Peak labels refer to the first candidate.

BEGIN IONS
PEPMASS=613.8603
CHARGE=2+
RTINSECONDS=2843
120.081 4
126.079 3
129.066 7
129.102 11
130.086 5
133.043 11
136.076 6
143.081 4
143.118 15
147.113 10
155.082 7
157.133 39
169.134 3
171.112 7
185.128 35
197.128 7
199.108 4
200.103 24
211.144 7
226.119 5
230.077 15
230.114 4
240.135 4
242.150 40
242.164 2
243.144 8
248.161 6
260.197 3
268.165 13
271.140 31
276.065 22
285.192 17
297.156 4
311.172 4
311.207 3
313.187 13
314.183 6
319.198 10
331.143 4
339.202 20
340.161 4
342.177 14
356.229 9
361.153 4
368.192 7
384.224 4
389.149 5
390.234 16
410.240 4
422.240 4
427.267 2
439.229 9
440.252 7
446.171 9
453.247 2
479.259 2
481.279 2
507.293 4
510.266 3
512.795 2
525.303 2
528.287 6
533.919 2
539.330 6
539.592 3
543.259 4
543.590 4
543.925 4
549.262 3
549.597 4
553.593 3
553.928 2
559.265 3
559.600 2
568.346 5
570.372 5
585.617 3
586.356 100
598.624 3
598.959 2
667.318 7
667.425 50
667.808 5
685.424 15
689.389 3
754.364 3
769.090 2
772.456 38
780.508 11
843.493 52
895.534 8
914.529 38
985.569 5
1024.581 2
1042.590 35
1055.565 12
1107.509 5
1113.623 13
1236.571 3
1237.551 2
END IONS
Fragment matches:
147.113: y1 +K
248.161: y2 +T
319.198: y3 +A
390.234: y4 +A
586.356: y6 +PV
685.424: y7 +V
772.456: y8 +S
843.493: y9 +A
914.529: y10 +A
985.569: y11 +A
1042.590: y12 +G
1113.623: y13 +A
185.128: b2 +IA
242.150: b3 +G
313.187: b4 +A
384.224: b5 +A
129.102: y1-H2O
130.086: y1-NH3
568.346: y6-H2O
1024.581: y12-H2O
512.795: y12-H2O²⁺
157.133: a2
285.192: a4
356.229: a5
129.066: int AG
143.081: int AA
143.118: int VA-CO
169.134: int VP-CO
171.112: int VA
197.128: int VP
200.103: int AGA
230.114: int AAS
268.165: int PVA
271.140: int AGAA
339.202: int PVAA
440.252: int PVAAT
Peptide: IAGAAASVPVAATK
Chance of being right: 0.99
Mods: none
Bond coverage: 12 of 13
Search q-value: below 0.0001
Organism: Trichoplusia ni
Measured neutral mass: 1225.706 Da
Order taken from the database: P9-V10

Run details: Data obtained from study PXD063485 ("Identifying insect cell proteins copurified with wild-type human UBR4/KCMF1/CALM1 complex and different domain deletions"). The sample under study is from Trichoplusia ni. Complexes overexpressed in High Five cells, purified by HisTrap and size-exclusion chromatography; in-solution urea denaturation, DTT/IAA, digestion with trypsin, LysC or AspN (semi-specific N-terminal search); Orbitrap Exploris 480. Recorded for this sample: strain: High Five cells; material: purified recombinant human UBR4/KCMF1/CALM1 complex with copurified insect proteins; extract: HisTrap affinity and size-exclusion purification. Peptides were produced with trypsin as the protease. Spectra were acquired by HCD fragmentation; the instrument was Orbitrap Exploris 480.